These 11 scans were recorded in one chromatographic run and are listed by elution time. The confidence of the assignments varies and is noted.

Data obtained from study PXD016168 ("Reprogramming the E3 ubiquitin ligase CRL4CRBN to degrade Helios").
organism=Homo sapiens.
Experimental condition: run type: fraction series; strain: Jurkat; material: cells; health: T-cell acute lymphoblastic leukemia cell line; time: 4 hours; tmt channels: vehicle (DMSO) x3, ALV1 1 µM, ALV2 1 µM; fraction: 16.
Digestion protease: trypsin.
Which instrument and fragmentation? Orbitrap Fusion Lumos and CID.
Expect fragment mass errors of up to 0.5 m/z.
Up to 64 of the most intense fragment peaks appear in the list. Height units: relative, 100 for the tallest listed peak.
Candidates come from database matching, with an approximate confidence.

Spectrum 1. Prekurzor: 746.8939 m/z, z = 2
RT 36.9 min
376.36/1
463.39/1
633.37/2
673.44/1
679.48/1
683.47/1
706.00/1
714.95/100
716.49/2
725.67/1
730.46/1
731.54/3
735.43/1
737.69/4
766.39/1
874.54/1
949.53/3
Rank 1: (+229.16)-SC(+57.02)GVISM(+15.99)PVAAR
Conf.: 0.60
Not ruled out: something else - 0.40
Identified fragments:
633.37,b(4)
737.69,precursor-H2O++

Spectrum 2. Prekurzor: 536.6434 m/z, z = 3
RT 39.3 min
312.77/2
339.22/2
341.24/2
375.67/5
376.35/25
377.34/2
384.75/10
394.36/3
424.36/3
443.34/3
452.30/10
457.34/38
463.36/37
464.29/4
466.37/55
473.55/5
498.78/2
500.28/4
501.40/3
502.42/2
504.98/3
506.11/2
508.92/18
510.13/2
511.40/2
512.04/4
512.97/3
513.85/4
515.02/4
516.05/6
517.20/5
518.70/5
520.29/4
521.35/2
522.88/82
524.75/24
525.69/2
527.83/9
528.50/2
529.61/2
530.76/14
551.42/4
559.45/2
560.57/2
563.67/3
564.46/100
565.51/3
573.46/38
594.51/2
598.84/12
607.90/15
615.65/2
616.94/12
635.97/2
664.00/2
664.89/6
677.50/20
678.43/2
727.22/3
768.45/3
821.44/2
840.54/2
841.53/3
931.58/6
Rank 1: (+229.16)-GHISGSYITSK(+229.16)
Conf.: 0.99
PTMs: a TMT 6/10/11-plex tag on the N-terminus and a TMT 6/10/11-plex tag on K11; Share of listed intensity explained: 70%; Backbone bonds with an ion: 6 of 10; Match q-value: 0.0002
Identified fragments:
376.35,y(1)
377.34,y(1) isotope
384.75,b(6)++
424.36,b(2)
457.34,b(7)-H2O++
463.36,y(2)
466.37,b(7)++
522.88,b(8)++
530.76,precursor-H2O+++
564.46,y(3)
565.51,y(3) isotope
573.46,b(9)++
607.90,b(10)-H2O++
616.94,b(10)++
677.50,y(4)
678.43,y(4) isotope
768.45,b(6)
840.54,y(5)
931.58,b(7)

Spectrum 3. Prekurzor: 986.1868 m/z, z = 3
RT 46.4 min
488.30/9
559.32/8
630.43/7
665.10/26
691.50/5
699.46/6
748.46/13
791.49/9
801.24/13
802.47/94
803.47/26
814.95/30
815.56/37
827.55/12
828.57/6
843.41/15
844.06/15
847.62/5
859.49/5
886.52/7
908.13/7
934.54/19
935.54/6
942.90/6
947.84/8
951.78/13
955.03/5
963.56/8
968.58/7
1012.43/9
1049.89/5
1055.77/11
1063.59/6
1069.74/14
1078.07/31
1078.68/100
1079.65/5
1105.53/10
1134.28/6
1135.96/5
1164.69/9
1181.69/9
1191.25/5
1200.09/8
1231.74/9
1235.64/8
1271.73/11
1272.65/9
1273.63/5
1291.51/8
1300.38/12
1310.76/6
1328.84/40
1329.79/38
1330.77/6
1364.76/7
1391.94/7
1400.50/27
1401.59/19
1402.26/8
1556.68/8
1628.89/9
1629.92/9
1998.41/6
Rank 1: (+229.16)-EEAAGDGPVSEK(+229.16)PPAESVGNGGSK(+229.16)
Conf.: 0.99
PTMs: a TMT 6/10/11-plex tag on the N-terminus, a TMT 6/10/11-plex tag on K12 and a TMT 6/10/11-plex tag on K24; Share of listed intensity explained: 58%; Backbone bonds with an ion: 16 of 23; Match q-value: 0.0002
Identified fragments:
488.30,b(2)
559.32,b(3)
630.43,b(4)
665.10,y(12)++
691.50,y(5)
748.46,y(6)
802.47,b(6)
803.47,b(6) isotope
814.95,b(12)++
843.41,y(13)++
847.62,y(7)
859.49,b(7)
908.13,y(14)++
934.54,y(8)
935.54,y(8) isotope
947.84,b(15)++
951.78,y(15)++
1012.43,b(16)++
1049.89,y(17)++
1055.77,b(17)++ or b(9)
1063.59,y(9)
1078.07,y(18)++
1105.53,b(18)++
1135.96,y(19)++
1181.69,b(20)-H2O++
1200.09,y(21)++
1231.74,y(11)
1235.64,y(22)++
1271.73,b(11)
1272.65,b(11) isotope
1310.76,y(12)-H2O
1328.84,y(12)
1329.79,y(12) isotope
1628.89,b(12)
1629.92,b(12) isotope

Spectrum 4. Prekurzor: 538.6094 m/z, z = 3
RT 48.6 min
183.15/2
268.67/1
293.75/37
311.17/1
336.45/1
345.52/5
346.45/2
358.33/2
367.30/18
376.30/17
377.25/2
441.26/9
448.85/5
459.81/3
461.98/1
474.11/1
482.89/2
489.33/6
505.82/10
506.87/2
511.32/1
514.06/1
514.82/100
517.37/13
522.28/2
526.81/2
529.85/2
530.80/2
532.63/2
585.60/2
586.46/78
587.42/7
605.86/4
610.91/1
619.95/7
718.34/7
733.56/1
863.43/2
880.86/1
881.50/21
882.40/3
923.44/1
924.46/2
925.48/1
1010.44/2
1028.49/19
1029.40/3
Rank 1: (+229.16)-EDEDYM(+15.99)PIK(+229.16)
Conf.: 0.99
PTMs: a TMT 6/10/11-plex tag on the N-terminus, oxidation on M6 and a TMT 6/10/11-plex tag on K9; Share of listed intensity explained: 83%; Backbone bonds with an ion: 5 of 8; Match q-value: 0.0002
Identified fragments:
293.75,y(3)++
367.30,y(4)++
376.30,y(1)
377.25,y(1) isotope
441.26,b(5)++
448.85,y(5)++
489.33,y(2)
505.82,b(6)-H2O++
514.82,b(6)++
532.63,precursor-H2O+++
586.46,y(3)
587.42,y(3) isotope
718.34,b(4)
881.50,b(5)
882.40,b(5) isotope
1028.49,b(6)
1029.40,b(6) isotope

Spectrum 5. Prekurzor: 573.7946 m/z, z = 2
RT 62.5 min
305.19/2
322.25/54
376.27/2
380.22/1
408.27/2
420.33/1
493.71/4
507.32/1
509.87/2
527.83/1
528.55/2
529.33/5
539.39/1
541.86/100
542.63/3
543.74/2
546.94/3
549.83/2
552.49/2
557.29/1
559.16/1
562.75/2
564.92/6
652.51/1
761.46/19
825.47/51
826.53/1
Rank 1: (+229.16)-M(+15.99)FVSDFR
Conf.: 0.60
Not ruled out: something else - 0.40
Identified fragments:
322.25,y(2)
564.92,precursor-H2O++
825.47,b(5)
826.53,b(5) isotope

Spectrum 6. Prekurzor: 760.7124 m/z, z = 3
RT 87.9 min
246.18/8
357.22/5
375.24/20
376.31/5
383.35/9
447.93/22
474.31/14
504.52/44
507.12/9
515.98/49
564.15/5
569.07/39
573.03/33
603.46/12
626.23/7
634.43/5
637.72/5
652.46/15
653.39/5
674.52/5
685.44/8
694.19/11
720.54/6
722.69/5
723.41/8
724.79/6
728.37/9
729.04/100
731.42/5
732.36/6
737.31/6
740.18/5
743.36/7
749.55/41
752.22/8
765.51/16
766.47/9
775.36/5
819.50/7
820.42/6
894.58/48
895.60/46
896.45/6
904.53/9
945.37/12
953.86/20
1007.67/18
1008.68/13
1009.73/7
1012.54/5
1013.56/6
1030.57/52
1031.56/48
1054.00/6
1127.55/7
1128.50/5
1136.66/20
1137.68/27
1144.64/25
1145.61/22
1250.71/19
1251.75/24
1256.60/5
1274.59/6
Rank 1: (+229.16)-GTYTIELENPNSEEVEAR
Conf.: 0.99
PTMs: a TMT 6/10/11-plex tag on the N-terminus; Share of listed intensity explained: 62%; Backbone bonds with an ion: 13 of 17; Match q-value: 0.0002
Identified fragments:
246.18,y(2)
357.22,y(3)-H2O
375.24,y(3)
376.31,y(3) isotope
383.35,b(5)++
447.93,b(6)++
474.31,y(4)
504.52,b(7)++
515.98,y(9)++
569.07,b(8)++
573.03,y(10)++
603.46,y(5)
634.43,b(4)-H2O
652.46,b(4)
653.39,b(4) isotope
674.52,b(10)++
694.19,y(12)++
731.42,b(11)++
732.36,y(6)
749.55,y(13)-H2O++
765.51,b(5)
766.47,b(5) isotope
819.50,y(7)
894.58,b(6)
953.86,b(15)++
1007.67,b(7)
1008.68,b(7) isotope
1012.54,y(9)-H2O
1013.56,y(9)-NH3
1030.57,y(9)
1127.55,y(10)-NH3
1128.50,y(10)-NH3 isotope
1136.66,b(8)
1144.64,y(10)
1145.61,y(10) isotope
1250.71,b(9)
1256.60,y(11)-NH3

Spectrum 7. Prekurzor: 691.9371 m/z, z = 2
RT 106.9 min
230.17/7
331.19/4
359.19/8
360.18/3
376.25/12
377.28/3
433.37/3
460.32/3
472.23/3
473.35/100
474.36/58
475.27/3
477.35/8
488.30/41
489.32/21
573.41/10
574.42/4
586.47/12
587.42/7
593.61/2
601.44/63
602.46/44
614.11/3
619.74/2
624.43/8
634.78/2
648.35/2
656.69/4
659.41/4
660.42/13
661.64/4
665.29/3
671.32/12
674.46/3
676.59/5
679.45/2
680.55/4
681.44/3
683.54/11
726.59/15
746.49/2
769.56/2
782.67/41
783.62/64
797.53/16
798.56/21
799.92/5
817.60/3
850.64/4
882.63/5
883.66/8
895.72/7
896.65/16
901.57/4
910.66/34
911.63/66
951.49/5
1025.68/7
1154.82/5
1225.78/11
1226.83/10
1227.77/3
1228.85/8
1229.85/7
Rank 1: (+229.16)-EELPVIPK(+229.16)
Conf.: 0.99
PTMs: a TMT 6/10/11-plex tag on the N-terminus and a TMT 6/10/11-plex tag on K8; Share of listed intensity explained: 42%; Backbone bonds with an ion: 6 of 7; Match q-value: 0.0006
Identified fragments:
331.19,a(1)
359.19,b(1)
360.18,b(1) isotope
376.25,y(1)
377.28,y(1) isotope
460.32,a(2)
473.35,y(2)
488.30,b(2)
573.41,a(3)
586.47,y(3)
601.44,b(3)
680.55,b(4)-H2O
769.56,a(5)
782.67,y(5)
797.53,b(5)
882.63,a(6)
895.72,y(6)
910.66,b(6)

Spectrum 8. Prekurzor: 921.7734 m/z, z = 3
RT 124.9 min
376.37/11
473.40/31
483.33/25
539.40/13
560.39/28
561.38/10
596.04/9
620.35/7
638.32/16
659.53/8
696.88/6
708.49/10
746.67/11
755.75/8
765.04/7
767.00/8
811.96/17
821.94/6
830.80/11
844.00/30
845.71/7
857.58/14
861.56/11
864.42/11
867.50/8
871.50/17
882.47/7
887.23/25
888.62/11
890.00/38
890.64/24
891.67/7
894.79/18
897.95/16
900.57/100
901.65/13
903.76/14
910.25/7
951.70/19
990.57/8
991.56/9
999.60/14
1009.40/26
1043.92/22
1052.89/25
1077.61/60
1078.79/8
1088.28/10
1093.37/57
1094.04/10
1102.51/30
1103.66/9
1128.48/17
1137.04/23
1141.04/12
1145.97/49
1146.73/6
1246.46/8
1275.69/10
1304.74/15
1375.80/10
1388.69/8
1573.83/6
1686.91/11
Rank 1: (+229.16)-DEFSYQEM(+15.99)IANLPLC(+57.02)SHPNPR
Conf.: 0.99
PTMs: a TMT 6/10/11-plex tag on the N-terminus, oxidation on M8 and carbamidomethylation on C15; Share of listed intensity explained: 33%; Backbone bonds with an ion: 14 of 20; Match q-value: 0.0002
Identified fragments:
483.33,y(4)
539.40,y(9)++
596.04,y(10)++
620.35,y(5)
638.32,b(8)++
708.49,b(4)
844.00,b(12)++
867.50,y(7)
871.50,b(5)
999.60,b(6)
1077.61,y(9)
1078.79,y(9) isotope
1128.48,b(7)
1141.04,b(17)++
1145.97,y(19)++
1246.46,b(19)++
1275.69,b(8)
1304.74,y(11)
1375.80,y(12)
1388.69,b(9)
1573.83,b(11)
1686.91,b(12)

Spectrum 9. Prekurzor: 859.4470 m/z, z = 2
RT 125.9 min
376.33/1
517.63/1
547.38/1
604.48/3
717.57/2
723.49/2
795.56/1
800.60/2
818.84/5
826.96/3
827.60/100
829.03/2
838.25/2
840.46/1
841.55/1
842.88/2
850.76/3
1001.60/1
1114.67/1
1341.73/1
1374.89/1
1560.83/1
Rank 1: (+229.16)-FTNMM(+15.99)MIGGNK(+229.16)
Conf.: 0.45
Not ruled out: (+229.16)-FTNMMM(+15.99)IGGNK(+229.16) - 0.40; (+229.16)-FTNM(+15.99)MMIGGNK(+229.16) - 0.05
Identified fragments for the first candidate:
376.33,y(1)
604.48,y(4)
723.49,b(4)
850.76,precursor-H2O++
1001.60,b(6)
1114.67,b(7)

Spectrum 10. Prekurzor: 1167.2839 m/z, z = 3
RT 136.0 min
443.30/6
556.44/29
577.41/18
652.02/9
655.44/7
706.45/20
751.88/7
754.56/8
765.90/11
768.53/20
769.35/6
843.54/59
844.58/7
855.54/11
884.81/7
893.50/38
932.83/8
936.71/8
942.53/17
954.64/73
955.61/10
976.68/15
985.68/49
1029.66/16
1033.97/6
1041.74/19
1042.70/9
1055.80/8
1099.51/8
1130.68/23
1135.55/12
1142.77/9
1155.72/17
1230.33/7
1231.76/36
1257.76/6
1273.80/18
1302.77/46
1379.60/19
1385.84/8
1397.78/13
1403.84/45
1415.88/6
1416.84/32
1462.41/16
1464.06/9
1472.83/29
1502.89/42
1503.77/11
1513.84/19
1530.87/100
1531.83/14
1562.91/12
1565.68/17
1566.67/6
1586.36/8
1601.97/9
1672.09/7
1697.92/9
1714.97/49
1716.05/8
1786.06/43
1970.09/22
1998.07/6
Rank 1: (+229.16)-VNLPTTVSNFNNPSPSVVTATTSVHESNK(+229.16)
Conf.: 0.99
PTMs: a TMT 6/10/11-plex tag on the N-terminus and a TMT 6/10/11-plex tag on K29; Share of listed intensity explained: 87%; Backbone bonds with an ion: 22 of 28; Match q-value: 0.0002
Identified fragments:
443.30,b(2)
556.44,b(3)
577.41,y(3)
652.02,y(10)++ or b(10)++
706.45,y(4)
751.88,y(12)++
754.56,b(5)
843.54,y(5)
844.58,y(5) isotope
855.54,b(6)
893.50,y(15)++
936.71,b(7)-H2O
942.53,y(6)
954.64,b(7)
955.61,b(7) isotope
985.68,y(17)++
1029.66,y(7)
1041.74,b(8)
1099.51,y(19)++ or b(19)++
1130.68,y(8)
1135.55,b(20)++
1155.72,b(9)
1230.33,y(21)++
1231.76,y(9)
1273.80,y(22)++
1302.77,y(10) or b(10)
1385.84,y(11)-H2O
1397.78,b(25)++
1403.84,y(11)
1416.84,b(11)
1462.41,b(26)++
1464.06,y(26)-H2O++
1472.83,y(26)++
1502.89,y(12)
1503.77,y(12) isotope
1513.84,b(12)-NH3
1530.87,b(12)
1531.83,b(12) isotope
1562.91,b(28)++
1586.36,y(28)++
1601.97,y(13)
1672.09,y(14)-NH3
1697.92,b(14)-NH3
1714.97,b(14)
1716.05,b(14) isotope
1786.06,y(15)
1970.09,y(17)
1998.07,b(17)

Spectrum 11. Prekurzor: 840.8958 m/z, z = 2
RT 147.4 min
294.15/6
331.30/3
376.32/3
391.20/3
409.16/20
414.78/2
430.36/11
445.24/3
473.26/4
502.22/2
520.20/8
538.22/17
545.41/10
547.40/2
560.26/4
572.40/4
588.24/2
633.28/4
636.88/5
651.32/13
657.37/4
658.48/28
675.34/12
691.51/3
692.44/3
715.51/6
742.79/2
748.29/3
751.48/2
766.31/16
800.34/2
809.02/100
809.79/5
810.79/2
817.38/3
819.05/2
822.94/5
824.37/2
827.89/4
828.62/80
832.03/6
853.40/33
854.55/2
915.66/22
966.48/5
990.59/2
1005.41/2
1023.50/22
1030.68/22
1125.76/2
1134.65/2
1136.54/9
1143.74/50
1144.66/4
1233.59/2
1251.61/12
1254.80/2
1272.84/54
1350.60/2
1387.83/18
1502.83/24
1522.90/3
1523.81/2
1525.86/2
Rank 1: (+229.16)-TVDLGISDLEDDC(+57.02)
Conf.: 0.99
PTMs: a TMT 6/10/11-plex tag on the N-terminus and carbamidomethylation on C13; Share of listed intensity explained: 73%; Backbone bonds with an ion: 12 of 12; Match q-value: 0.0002
Identified fragments:
294.15,y(2)
331.30,b(1)
391.20,y(3)-H2O
409.16,y(3)
430.36,b(2)
520.20,y(4)-H2O
538.22,y(4)
545.41,b(3)
633.28,y(5)-H2O
651.32,y(5)
658.48,b(4)
715.51,b(5)
748.29,y(6)-H2O
766.31,y(6)
828.62,b(6)
832.03,precursor-H2O++
853.40,y(7)
854.55,y(7) isotope
915.66,b(7)
966.48,y(8)
1005.41,y(9)-H2O
1023.50,y(9)
1030.68,b(8)
1125.76,b(9)-H2O
1136.54,y(10)
1143.74,b(9)
1144.66,b(9) isotope
1233.59,y(11)-H2O
1251.61,y(11)
1254.80,b(10)-H2O
1272.84,b(10)
1387.83,b(11)
1502.83,b(12)